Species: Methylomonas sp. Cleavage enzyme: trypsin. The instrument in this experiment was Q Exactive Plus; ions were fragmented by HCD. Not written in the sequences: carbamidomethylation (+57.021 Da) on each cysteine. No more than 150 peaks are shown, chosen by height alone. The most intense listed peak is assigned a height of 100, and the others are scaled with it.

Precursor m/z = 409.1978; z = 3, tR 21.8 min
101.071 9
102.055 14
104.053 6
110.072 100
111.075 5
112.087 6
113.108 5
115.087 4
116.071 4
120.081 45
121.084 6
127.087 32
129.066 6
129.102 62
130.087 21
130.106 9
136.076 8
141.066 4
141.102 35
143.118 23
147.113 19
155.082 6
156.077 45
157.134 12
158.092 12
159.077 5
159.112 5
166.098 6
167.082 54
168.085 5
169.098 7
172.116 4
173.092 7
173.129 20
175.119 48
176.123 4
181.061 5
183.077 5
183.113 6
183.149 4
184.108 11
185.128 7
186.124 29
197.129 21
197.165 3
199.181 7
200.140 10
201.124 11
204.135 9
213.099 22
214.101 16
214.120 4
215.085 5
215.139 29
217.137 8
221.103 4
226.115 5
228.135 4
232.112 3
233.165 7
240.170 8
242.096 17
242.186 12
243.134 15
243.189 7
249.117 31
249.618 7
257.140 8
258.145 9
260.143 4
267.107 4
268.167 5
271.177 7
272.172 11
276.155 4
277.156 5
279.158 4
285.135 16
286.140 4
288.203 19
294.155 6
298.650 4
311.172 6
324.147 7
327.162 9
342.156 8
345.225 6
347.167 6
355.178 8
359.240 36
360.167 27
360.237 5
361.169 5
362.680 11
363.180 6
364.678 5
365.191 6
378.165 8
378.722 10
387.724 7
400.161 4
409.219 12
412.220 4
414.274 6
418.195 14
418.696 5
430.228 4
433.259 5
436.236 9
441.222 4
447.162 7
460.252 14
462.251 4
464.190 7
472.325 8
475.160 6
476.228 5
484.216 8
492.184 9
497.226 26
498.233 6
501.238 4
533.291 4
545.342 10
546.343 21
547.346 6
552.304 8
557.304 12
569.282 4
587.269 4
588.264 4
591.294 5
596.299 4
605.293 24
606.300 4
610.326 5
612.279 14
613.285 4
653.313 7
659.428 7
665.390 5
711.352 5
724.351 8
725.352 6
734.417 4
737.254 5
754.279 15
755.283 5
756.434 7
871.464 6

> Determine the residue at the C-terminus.
Histidine (H).

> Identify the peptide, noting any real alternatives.
QMLEAGVHFGH
Match probability: 0.99
Close rivals: none found

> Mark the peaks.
{"101.071": "a1", "102.055": "E immonium", "104.053": "M immonium", "110.072": "H immonium", "111.075": "H immonium isotope", "120.081": "F immonium", "121.084": "F immonium isotope", "156.077": "y1", "213.099": "y2", "228.135": "AGV internal", "232.112": "a2", "242.096": "b2-H2O", "249.117": "y4++", "249.618": "y4++ isotope", "285.135": "y8+++", "294.155": "GVH internal", "298.650": "y5++", "327.162": "y6++", "342.156": "y3-H2O", "355.178": "b3-H2O", "360.167": "y3", "361.169": "y3 isotope", "362.680": "y7++", "363.180": "y7++ isotope", "365.191": "AGVH internal", "418.195": "y8-H2O++", "418.696": "y8-H2O++ isotope", "441.222": "GVHF internal", "484.216": "b4-H2O", "497.226": "y4", "498.233": "y4 isotope", "596.299": "y5", "612.279": "b6-H2O", "613.285": "b6-H2O isotope", "653.313": "y6", "711.352": "b7-H2O", "724.351": "y7", "725.352": "y7 isotope"}